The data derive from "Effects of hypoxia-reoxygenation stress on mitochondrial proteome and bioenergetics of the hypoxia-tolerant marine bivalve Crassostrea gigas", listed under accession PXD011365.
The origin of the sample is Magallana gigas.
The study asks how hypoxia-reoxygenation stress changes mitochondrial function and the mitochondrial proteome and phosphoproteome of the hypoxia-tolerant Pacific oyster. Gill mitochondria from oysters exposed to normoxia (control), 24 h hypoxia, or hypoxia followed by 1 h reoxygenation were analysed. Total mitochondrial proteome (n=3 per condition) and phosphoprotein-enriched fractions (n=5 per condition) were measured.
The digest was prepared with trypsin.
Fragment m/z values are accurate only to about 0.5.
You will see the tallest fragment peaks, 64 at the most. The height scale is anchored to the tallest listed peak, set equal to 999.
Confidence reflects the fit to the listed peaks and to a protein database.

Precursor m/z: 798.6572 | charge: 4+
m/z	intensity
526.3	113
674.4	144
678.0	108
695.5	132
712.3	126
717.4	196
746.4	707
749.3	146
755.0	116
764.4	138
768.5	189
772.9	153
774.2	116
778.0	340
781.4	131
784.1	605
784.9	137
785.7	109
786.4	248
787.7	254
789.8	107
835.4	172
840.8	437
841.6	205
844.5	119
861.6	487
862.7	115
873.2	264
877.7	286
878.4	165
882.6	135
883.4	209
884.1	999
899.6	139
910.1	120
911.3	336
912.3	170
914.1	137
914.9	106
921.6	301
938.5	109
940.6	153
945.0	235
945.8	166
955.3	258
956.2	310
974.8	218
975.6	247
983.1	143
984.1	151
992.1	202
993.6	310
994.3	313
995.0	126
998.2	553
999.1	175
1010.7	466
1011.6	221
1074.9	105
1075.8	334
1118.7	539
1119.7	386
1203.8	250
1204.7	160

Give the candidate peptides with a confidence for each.
SLETIELGLSEAQVMMALANHLQHVEAEK (confidence 99%)

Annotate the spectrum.
y6: 712.3
y15++: 861.6
y16++: 911.3
y18++: 1010.7
y20++: 1118.7
y20+++: 746.4
y21+++: 784.1
y22++: 1203.8
y23+++: 840.8
y27+++: 998.2
b7: 786.4
b19++: 994.3
b5-H2O: 526.3
b7-H2O: 768.5
b9-H2O: 938.5

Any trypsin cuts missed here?
It has none.

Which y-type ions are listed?
y6, y15, y16, y18, y20, y21, y22, y23 and y27.

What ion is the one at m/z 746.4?
Ion: y20+++. m/z: 746.4. Corresponds to the last 20 residues (SEAQVMMALANHLQHVEAEK), charge 3+.